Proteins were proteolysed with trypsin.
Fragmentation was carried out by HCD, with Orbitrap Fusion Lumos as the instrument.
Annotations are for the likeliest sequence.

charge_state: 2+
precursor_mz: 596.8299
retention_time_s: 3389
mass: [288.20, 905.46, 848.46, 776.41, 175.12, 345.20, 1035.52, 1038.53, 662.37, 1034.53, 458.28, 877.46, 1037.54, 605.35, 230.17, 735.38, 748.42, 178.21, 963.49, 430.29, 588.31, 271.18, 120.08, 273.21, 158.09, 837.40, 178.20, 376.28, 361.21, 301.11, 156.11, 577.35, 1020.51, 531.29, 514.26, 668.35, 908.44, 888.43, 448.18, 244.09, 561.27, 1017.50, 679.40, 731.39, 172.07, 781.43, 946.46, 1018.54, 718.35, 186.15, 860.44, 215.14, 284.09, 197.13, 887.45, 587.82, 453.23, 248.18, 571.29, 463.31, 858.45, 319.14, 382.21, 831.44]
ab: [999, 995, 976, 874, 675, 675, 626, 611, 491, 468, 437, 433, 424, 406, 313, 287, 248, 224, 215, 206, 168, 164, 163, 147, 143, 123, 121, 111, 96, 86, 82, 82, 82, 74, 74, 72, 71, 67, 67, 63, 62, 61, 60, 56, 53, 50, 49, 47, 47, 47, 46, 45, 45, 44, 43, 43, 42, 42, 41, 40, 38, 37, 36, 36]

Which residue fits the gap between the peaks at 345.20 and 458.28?
The gap equals 113.08 and corresponds to leucine or isoleucine (L/I), which has a residue mass of 113.08.

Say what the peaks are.
120.08: imm. F, 158.09: y1-NH3, 172.07: internal-GN, 175.12: y1, 230.17: intact tag, 244.09: internal-NE, 271.18: y2-NH3, 288.20: y2, 301.11: internal-GNE, 319.14: internal-FGN, 345.20: b1, 430.29: a2, 448.18: internal-FGNE, 458.28: b2, 514.26: y4-NH3, 531.29: y4, 571.29: y5-NH3, 577.35: a3, 587.82: p-H2O²⁺, 588.31: y5, 605.35: b3, 662.37: b4, 718.35: y6-NH3, 735.38: y6, 748.42: a5, 776.41: b5, 831.44: y7-NH3, 848.46: y7, 877.46: a6, 887.45: b6-H2O, 888.43: b6-NH3, 905.46: b6, 1018.54: b7

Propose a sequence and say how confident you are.
[+229.1629]-DIFGNEIR (99%)

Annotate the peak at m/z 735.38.
The identity of the m/z 735.38 peak is y6: the last 6 residues (FGNEIR), charge 1+.

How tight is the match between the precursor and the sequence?
From the calculated m/z, 596.8298, an error of +0.1 ppm follows.